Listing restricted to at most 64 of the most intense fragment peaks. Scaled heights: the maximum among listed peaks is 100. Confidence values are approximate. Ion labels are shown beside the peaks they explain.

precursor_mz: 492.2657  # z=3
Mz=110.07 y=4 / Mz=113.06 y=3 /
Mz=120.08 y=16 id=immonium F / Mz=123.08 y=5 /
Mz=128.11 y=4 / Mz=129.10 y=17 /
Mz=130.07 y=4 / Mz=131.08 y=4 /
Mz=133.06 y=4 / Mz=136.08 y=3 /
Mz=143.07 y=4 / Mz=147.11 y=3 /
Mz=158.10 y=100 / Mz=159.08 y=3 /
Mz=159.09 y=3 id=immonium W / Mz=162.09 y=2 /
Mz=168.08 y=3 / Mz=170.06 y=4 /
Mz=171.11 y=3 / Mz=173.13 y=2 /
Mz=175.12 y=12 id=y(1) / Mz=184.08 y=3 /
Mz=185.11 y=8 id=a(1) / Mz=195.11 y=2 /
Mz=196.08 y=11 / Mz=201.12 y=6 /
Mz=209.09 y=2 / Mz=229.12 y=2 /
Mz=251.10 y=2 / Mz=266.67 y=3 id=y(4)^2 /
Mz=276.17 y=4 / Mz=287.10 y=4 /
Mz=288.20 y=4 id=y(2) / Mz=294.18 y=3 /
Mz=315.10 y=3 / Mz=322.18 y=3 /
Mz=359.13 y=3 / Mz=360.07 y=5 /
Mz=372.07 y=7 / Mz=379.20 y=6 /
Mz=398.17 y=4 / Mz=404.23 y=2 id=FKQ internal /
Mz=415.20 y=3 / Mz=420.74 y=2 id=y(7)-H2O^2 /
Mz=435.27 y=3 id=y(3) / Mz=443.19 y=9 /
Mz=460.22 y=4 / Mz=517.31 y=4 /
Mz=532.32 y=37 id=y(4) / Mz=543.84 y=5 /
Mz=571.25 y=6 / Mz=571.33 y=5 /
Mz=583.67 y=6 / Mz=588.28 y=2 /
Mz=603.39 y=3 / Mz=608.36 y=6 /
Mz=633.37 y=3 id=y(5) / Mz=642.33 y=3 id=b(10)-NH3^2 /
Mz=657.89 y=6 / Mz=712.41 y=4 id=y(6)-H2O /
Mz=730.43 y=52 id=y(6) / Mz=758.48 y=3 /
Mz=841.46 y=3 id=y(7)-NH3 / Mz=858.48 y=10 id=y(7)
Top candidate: [Delta:H(2)C(2)]-WEFKQPTPFLR
Chance of being right: 85%
Precursor mass error: -1.1 ppm
Backbone bonds with an ion: 7 of 10
Stretches of unproven order: W1-K4

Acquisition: Species: Drosophila melanogaster. The sample: strain: S2R+; material: cells; genotype: control knockdown (lacZ dsRNA). Enzyme used for proteolysis: trypsin. Mass spectrometer Q Exactive Plus, fragmentation HCD.